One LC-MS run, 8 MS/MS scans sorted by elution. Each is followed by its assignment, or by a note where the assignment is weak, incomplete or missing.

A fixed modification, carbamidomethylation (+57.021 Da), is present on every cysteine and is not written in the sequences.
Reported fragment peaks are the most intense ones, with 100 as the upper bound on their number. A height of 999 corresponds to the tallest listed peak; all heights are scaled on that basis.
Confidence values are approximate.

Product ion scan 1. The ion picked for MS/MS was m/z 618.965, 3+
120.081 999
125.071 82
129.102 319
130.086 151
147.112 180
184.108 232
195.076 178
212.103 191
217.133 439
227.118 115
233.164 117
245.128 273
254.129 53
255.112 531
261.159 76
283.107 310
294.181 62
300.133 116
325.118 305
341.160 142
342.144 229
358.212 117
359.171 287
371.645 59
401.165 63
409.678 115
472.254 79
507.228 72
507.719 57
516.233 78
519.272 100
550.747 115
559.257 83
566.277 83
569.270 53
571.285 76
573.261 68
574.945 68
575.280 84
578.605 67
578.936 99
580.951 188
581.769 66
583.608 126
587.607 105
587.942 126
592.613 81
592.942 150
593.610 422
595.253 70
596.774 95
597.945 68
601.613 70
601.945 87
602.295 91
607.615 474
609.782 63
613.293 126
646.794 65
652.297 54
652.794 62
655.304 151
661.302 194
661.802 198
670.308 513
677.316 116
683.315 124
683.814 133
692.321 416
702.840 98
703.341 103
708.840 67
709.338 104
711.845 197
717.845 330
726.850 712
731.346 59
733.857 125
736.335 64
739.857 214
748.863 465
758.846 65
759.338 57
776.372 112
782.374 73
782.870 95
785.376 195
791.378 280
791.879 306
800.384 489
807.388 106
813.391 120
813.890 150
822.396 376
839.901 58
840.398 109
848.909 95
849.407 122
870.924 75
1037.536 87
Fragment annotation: 120.081 is imm. F, 129.102 is y(1)-18, 130.086 is y(1)-17, 147.112 is y(1), 184.108 is a(2), 195.076 is b(2)-17, 212.103 is b(2), 294.181 is y(2), 341.160 is b(3)-18, 342.144 is b(3)-17, 358.212 is int. PFL, 359.171 is b(3), 472.254 is b(4), 580.951 is y(14)^3, 581.769 is y(9)-17^2, 602.295 is b(5)-17, 609.782 is y(10)-18^2, 613.293 is precursor-17^3, 683.315 is y(11)-18^2, 683.814 is y(11)-17^2, 692.321 is y(11)^2, 739.857 is y(12)-18^2, 748.863 is y(12)^2, 813.391 is y(13)-18^2, 813.890 is y(13)-17^2, 822.396 is y(13)^2, 870.924 is y(14)^2
Putative peptide: NPFLFGSNRFETLFK with a calcium ion in place of two protons (+37.947 Da); the site is not settled [40%]; or another sequence or form [60%]

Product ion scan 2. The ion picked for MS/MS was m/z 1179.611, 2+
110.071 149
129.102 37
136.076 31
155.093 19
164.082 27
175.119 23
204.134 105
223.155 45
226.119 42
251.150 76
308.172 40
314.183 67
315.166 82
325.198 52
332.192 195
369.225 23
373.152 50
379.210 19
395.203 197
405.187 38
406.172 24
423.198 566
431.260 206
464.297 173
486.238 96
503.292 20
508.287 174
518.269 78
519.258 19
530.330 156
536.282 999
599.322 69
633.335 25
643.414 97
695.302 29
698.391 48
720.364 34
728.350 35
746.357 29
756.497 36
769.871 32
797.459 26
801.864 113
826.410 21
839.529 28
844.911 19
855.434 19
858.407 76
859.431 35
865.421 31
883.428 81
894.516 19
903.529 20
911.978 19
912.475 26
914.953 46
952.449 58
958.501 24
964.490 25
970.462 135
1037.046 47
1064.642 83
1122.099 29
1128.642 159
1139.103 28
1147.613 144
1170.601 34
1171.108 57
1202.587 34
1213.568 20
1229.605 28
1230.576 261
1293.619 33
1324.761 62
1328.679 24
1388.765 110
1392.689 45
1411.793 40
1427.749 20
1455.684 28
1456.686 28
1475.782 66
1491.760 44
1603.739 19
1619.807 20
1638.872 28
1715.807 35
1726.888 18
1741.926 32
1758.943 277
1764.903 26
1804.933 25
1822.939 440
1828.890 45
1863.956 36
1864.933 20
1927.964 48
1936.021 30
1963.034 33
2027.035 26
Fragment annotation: 110.071 is imm. H, 129.102 is y(1)-18, 136.076 is imm. Y, 204.134 is y(2), 223.155 is int. LH-28, 226.119 is int. PQ, 251.150 is int. LH, 308.172 is int. GLH, 314.183 is y(3)-18, 315.166 is y(3)-17, 332.192 is y(3), 373.152 is int. PQM[Oxidation], 395.203 is a(4), 405.187 is b(4)-18, 406.172 is b(4)-17, 423.198 is b(4), 431.260 is y(4), 486.238 is int. PYPQ, 508.287 is a(5), 518.269 is b(5)-18, 519.258 is b(5)-17, 530.330 is y(5), 536.282 is b(5), 599.322 is int. PQM[Oxidation]II, 633.335 is b(6), 643.414 is y(6), 695.302 is int. PSYSPY, 698.391 is int. PQM[Oxidation]IIV, 720.364 is b(7), 728.350 is b(13)^2, 746.357 is int. PYPQM[Oxidation]I, 756.497 is y(7), 801.864 is b(14)^2, 839.529 is y(8)-64, 855.434 is a(8), 858.407 is b(15)^2, 865.421 is b(8)-18, 883.428 is b(8), 903.529 is y(8), 911.978 is y(16)^2, 912.475 is y(16)^2+i, 914.953 is b(16)^2, 952.449 is b(9)-18, 964.490 is b(17)^2, 970.462 is b(9), 1037.046 is y(18)^2, 1064.642 is y(10)-64, 1122.099 is y(20)^2, 1128.642 is y(10), 1147.613 is precursor-64^2, 1170.601 is precursor-18^2, 1171.108 is precursor-18^2+i, 1202.587 is a(11), 1230.576 is b(11), 1324.761 is y(12)-64, 1388.765 is y(12), 1411.793 is y(13)-64, 1455.684 is b(13), 1456.686 is b(13)+i, 1475.782 is y(13), 1715.807 is b(15), 1758.943 is y(16)-64, 1764.903 is b(16)-64, 1804.933 is y(16)-18, 1822.939 is y(16), 1828.890 is b(16), 1863.956 is b(17)-64, 1927.964 is b(17), 1936.021 is y(17), 1963.034 is b(18)-64, 2027.035 is b(18)
Putative peptide: N[Deamidated]GLHLPSYSPYPQM[Oxidation]IIVVQGK [98%]

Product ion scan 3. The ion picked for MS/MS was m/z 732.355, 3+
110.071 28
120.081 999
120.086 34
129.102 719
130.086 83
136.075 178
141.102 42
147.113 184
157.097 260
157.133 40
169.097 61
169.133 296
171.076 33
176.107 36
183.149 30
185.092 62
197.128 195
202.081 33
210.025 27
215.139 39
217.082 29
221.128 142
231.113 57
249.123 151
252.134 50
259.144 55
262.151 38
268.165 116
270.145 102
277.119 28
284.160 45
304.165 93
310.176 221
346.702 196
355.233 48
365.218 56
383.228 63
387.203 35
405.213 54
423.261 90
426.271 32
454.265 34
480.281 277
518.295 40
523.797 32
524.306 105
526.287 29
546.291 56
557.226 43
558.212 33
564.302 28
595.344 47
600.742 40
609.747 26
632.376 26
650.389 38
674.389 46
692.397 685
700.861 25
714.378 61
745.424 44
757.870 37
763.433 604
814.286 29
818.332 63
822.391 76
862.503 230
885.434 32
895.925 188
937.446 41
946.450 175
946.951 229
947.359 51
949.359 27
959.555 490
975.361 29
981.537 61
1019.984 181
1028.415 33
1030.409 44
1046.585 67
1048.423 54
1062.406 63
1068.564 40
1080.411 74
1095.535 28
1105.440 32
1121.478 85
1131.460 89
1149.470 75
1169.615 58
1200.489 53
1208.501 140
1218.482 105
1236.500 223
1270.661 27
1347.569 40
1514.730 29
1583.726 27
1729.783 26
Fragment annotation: 120.081 is imm. F, 129.102 is a(2), 130.086 is y(1)-17, 136.075 is imm. Y, 141.102 is int. AP-28, 147.113 is y(1), 157.097 is b(2), 169.097 is int. AP, 169.133 is int. PV-28, 185.092 is int. SP, 197.128 is int. PV, 215.139 is int. TL, 221.128 is int. FT-28, 231.113 is int. FT-18, 249.123 is int. FT, 252.134 is int. PAT-18, 268.165 is int. PVA, 270.145 is int. PAT, 277.119 is int. FE, 284.160 is int. SPV, 304.165 is b(3), 310.176 is y(2), 346.702 is y(6)^2, 365.218 is int. PVAP, 383.228 is int. PATL, 387.203 is b(4)-18, 405.213 is b(4), 423.261 is y(3), 480.281 is y(9)^2, 523.797 is y(10)^2, 524.306 is y(4), 546.291 is int. PATLY, 595.344 is y(5), 674.389 is y(6)-18, 692.397 is y(6), 745.424 is y(7)-18, 757.870 is y(14)^2, 763.433 is y(7), 818.332 is b(7), 822.391 is y(15)^2, 862.503 is y(8), 895.925 is y(16)^2, 937.446 is y(17)-18^2, 946.450 is y(17)^2, 946.951 is y(17)^2+i, 959.555 is y(9), 1019.984 is y(18)^2, 1030.409 is b(9)-18, 1046.585 is y(10), 1048.423 is b(9), 1121.478 is a(10), 1131.460 is b(10)-18, 1149.470 is b(10), 1208.501 is a(11), 1218.482 is b(11)-18, 1236.500 is b(11), 1514.730 is y(14)
Putative peptide: GVFTFEDETTSPVAPATLYK and a sodium ion in place of a proton (+21.982 Da), position not fixed by the fragments [90%]

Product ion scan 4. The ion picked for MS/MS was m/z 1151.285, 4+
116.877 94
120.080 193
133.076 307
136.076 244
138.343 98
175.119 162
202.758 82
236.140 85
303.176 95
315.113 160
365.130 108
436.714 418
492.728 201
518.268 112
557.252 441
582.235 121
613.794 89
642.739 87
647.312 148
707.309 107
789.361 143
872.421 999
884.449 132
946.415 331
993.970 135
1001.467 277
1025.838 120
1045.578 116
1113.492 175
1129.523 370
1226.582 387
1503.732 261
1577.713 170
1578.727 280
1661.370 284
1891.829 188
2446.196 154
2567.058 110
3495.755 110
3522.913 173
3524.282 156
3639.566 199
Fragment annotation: 120.080 is imm. F, 136.076 is imm. Y, 175.119 is y(1), 303.176 is y(2), 315.113 is int. PGC, 436.714 is y(7)^2, 492.728 is b(9)^2, 518.268 is y(4), 557.252 is b(10)^2, 613.794 is b(11)^2, 647.312 is y(5), 789.361 is y(13)^2, 872.421 is y(7), 946.415 is y(16)^2, 993.970 is b(18)^2, 1001.467 is y(8), 1113.492 is b(10), 1129.523 is y(9), 1226.582 is b(11), 1577.713 is y(13), 1578.727 is y(13)+i, 1891.829 is y(16)
Putative peptide: RPSYTN[Ammonia-loss]GPQEIYIQQGNGIFGM[Oxidation]IFPGCPSTYQEPQESQQR [25%]; or RPSYTNGPQ[Ammonia-loss]EIYIQQGNGIFGM[Oxidation]IFPGCPSTYQEPQESQQR [10%]; or another sequence or form [65%]
Localization is not certain.

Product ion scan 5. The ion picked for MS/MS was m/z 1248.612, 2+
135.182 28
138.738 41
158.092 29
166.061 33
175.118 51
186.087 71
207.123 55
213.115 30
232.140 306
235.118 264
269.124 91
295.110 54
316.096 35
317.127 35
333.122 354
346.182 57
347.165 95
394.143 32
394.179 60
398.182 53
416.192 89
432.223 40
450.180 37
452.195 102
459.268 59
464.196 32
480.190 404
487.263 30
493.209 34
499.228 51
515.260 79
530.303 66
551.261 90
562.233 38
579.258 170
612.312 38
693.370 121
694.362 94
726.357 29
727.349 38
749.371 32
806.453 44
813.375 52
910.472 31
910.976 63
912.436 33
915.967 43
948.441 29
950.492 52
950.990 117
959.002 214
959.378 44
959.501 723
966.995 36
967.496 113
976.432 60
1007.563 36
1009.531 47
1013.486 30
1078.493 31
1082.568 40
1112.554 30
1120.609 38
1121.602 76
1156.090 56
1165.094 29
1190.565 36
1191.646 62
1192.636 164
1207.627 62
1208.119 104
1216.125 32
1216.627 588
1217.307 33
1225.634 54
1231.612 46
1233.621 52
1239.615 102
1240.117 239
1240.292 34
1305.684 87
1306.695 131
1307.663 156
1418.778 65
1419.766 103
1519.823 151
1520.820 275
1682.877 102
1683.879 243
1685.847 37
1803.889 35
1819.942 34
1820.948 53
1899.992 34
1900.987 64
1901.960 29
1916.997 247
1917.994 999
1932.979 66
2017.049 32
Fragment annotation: 158.092 is a(2), 175.118 is y(1), 186.087 is b(2), 207.123 is int. PH-28, 232.140 is y(2), 235.118 is int. PH, 269.124 is b(3)-64, 295.110 is int. M[Oxidation]F, 316.096 is b(3)-17, 333.122 is b(3), 346.182 is y(3), 394.179 is int. M[Oxidation]FV, 398.182 is int. PHY, 416.192 is b(4)-64, 452.195 is a(4), 459.268 is y(4), 480.190 is b(4), 499.228 is int. PHYT, 515.260 is b(5)-64, 530.303 is y(5), 562.233 is b(5)-17, 579.258 is b(5), 612.312 is b(6)-64, 693.370 is y(6), 726.357 is int. PHYTLN, 749.371 is b(7)-64, 806.453 is y(7), 813.375 is b(7), 910.976 is y(16)^2, 912.436 is b(8)-64, 948.441 is a(8), 950.492 is y(17)-18^2, 950.990 is y(17)-17^2, 959.501 is y(17)^2, 976.432 is b(8), 1013.486 is b(9)-64, 1082.568 is y(19)^2, 1121.602 is y(10), 1156.090 is y(20)^2, 1190.565 is b(10), 1192.636 is y(11), 1216.627 is precursor-64^2, 1239.615 is precursor-18^2, 1240.117 is precursor-17^2, 1306.695 is y(12), 1419.766 is y(13), 1520.820 is y(14), 1683.879 is y(15), 1803.889 is b(16), 1820.948 is y(16), 1899.992 is y(17)-18, 1900.987 is y(17)-17, 1917.994 is y(17), 2017.049 is y(18)
Putative peptide: NAM[Oxidation]FVPHYTLNAN[Deamidated]SIIYALNGR [50%]; or NAM[Oxidation]FVPHYTLN[Deamidated]ANSIIYALNGR [5%]; or another sequence or form [45%]
Localization is not certain.

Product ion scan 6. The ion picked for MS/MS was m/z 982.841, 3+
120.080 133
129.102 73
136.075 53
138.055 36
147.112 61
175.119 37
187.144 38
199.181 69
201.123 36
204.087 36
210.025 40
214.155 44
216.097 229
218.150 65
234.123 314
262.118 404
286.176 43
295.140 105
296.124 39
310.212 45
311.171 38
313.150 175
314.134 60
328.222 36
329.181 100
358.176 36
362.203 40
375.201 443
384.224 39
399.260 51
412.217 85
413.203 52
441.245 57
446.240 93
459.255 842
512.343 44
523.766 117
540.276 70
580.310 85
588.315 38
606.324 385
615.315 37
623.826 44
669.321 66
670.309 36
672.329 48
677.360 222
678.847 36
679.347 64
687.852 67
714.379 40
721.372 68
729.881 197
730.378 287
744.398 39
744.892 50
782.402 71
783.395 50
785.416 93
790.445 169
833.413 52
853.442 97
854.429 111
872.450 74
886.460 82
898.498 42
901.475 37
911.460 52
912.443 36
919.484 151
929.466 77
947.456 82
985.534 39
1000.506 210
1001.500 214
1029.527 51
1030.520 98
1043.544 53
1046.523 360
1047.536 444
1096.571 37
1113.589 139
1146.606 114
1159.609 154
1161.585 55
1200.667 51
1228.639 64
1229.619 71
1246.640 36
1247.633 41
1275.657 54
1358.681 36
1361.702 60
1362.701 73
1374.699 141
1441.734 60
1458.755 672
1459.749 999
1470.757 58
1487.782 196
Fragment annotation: 120.080 is imm. F, 129.102 is y(1)-18, 147.112 is y(1), 201.123 is y(2)-17, 216.097 is int. SQ, 218.150 is y(2), 234.123 is a(2), 262.118 is b(2), 296.124 is int. PSQ[Deamidated]-18, 311.171 is int. ISQ-18, 313.150 is int. PGSA, 314.134 is int. PSQ[Deamidated], 329.181 is int. ISQ, 358.176 is b(3)-17, 362.203 is y(4), 375.201 is b(3), 413.203 is int. PSQ[Deamidated]V, 441.245 is y(5)-18, 446.240 is b(4), 459.255 is y(5), 523.766 is b(10)^2, 580.310 is b(11)^2, 588.315 is y(6)-18, 606.324 is y(6), 615.315 is b(12)-17^2, 623.826 is b(12)^2, 677.360 is y(7), 678.847 is b(13)-18^2, 687.852 is b(13)^2, 721.372 is y(14)-18^2, 730.378 is y(14)^2, 744.398 is b(14)^2, 790.445 is y(8), 833.413 is b(8), 901.475 is y(9)-18, 919.484 is y(9), 947.456 is b(9), 1029.527 is y(10)-18, 1030.520 is y(10)-17, 1046.523 is b(10), 1047.536 is y(10), 1146.606 is y(11), 1159.609 is b(11), 1228.639 is b(12)-18, 1229.619 is b(12)-17, 1246.640 is b(12), 1247.633 is b(12)+i, 1275.657 is y(12), 1374.699 is b(13), 1441.734 is y(14)-18, 1459.749 is y(14), 1470.757 is b(14)-17, 1487.782 is b(14)
Putative peptide: NFLAGSKDNVISQIPSQ[Deamidated]VQELAFPGSAK [95%]; or NFLAGSKDNVISQIPSQVQELAFPGSAK as its M+1 isotope [5%]
Either deamidation, or the instrument picked a heavier isotope.

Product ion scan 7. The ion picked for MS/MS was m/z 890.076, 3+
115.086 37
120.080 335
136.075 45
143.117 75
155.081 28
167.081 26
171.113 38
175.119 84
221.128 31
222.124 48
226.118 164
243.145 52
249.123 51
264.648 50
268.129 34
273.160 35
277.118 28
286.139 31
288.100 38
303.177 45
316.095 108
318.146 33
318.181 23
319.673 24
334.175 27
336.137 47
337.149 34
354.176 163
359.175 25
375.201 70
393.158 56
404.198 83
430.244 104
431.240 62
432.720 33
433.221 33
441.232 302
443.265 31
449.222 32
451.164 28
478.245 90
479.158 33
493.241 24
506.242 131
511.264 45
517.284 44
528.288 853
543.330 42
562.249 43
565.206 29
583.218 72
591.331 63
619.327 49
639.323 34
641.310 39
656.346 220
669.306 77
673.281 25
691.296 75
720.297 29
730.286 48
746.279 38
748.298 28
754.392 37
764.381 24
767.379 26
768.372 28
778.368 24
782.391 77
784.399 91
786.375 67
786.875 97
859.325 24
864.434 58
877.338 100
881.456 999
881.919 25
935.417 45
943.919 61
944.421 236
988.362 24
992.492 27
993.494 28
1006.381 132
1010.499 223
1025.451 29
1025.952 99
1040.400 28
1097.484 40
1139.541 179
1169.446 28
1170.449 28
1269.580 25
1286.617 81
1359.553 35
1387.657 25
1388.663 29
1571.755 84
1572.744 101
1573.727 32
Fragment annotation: no assignments
Putative peptide: no reliable match

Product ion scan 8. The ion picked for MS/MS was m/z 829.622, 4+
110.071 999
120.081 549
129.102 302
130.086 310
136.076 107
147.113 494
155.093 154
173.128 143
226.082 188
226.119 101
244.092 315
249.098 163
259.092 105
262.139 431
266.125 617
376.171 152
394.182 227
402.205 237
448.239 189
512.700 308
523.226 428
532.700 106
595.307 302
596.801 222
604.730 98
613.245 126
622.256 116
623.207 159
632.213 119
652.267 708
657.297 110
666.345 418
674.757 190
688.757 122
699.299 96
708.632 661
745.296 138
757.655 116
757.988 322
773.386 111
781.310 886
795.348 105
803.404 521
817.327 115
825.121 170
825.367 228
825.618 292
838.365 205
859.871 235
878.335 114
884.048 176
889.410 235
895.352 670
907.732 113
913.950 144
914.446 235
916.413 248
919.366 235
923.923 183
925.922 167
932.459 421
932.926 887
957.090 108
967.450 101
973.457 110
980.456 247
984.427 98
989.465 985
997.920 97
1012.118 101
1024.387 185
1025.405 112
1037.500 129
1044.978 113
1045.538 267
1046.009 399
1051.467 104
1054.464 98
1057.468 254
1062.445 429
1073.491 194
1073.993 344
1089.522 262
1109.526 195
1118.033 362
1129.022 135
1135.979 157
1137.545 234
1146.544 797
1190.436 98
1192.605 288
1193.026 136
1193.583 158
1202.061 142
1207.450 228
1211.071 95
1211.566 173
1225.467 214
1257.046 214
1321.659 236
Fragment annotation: no assignments
Putative peptide: not identified

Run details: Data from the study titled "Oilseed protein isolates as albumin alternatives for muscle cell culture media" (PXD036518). Alkaline extraction (pH 12.5), acid precipitation (pH 4.5), resolubilization at pH 7.2, 3 kDa ultrafiltration; DTT/IAA, S-trap trypsin digestion; nanoLC C18 100-min gradient, Orbitrap Exploris 480 DDA. The protease here was trypsin. Spectra were acquired by HCD fragmentation; the instrument was Orbitrap Exploris 480.